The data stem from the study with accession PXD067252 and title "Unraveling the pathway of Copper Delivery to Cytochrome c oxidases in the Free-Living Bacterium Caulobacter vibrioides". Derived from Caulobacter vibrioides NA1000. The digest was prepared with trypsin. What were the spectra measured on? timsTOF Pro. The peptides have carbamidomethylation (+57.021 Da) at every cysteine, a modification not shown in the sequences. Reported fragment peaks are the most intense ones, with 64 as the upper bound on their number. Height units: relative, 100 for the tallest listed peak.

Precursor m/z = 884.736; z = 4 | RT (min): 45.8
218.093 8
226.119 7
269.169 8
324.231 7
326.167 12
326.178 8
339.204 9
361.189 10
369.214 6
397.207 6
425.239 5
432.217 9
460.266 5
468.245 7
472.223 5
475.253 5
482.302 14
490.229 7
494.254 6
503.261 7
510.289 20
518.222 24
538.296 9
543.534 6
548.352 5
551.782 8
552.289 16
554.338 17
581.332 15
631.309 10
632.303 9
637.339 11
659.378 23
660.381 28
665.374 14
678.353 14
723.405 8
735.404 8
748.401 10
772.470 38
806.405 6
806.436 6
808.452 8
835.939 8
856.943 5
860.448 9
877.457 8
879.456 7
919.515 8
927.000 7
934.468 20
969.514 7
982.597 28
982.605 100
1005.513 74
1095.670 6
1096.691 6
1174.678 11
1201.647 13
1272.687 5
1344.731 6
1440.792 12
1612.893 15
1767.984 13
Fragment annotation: {"y6": 659.378, "y7": 772.470, "y9": 982.605, "y10": 1095.670, "y10(2+)": 548.352, "y15": 1612.893, "b7": 678.353, "b9": 877.457, "b10": 934.468, "b11": 1005.513, "b11(2+)": 503.261, "b12(2+)": 551.782, "b13": 1201.647, "b14": 1272.687, "b20(2+)": 927.000, "b11-18(2+)": 494.254, "internal GAP": 226.119, "internal LPL": 324.231, "internal APVA": 339.204, "internal APDI": 397.207, "internal PGAYE": 518.222, "internal PDIIAA": 581.332, "internal PGAYEL": 631.309}
Best hit: GALDHLAAQGAPVAAPDIIAAPGAYELPLIAQTLAR [90%]
Chemical formula: C160H259N43O47 | Bond coverage: 13 of 35 | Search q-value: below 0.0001 | Source protein: 6,7-dimethyl-8-ribityllumazine synthase 1 (ribH1, Q9A9S4) | Protein positions: 27-62 | Taxon: Caulobacter vibrioides | Measured neutral mass: 3534.915 Da